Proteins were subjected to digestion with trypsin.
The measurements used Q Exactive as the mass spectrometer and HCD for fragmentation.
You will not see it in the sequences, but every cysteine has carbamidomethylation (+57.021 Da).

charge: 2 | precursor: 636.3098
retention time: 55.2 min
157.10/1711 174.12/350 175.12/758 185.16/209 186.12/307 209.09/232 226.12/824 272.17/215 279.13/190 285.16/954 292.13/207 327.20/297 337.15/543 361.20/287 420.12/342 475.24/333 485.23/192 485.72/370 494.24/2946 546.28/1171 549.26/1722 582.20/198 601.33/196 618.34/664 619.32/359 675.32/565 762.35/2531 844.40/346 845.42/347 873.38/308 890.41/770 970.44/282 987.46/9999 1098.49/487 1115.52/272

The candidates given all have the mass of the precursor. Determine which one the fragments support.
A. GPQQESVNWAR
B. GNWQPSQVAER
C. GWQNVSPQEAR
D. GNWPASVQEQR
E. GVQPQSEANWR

Answer: E

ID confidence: near certain, 99%
Ion assignments: 157.10 [b2+] | 175.12 [y1+] | 226.12 [int. QP] | 285.16 [b3+] | 361.20 [y2+] | 475.24 [y3+] | 485.23 [y8-H2O++] | 485.72 [y8-NH3++] | 494.24 [y8++] | 546.28 [y4+] | 549.26 [y9-H2O++] | 675.32 [y5+] | 762.35 [y6+] | 873.38 [y7-NH3+] | 890.41 [y7+] | 970.44 [y8-NH3+] | 987.46 [y8+] | 1098.49 [y9-NH3+] | 1115.52 [y9+]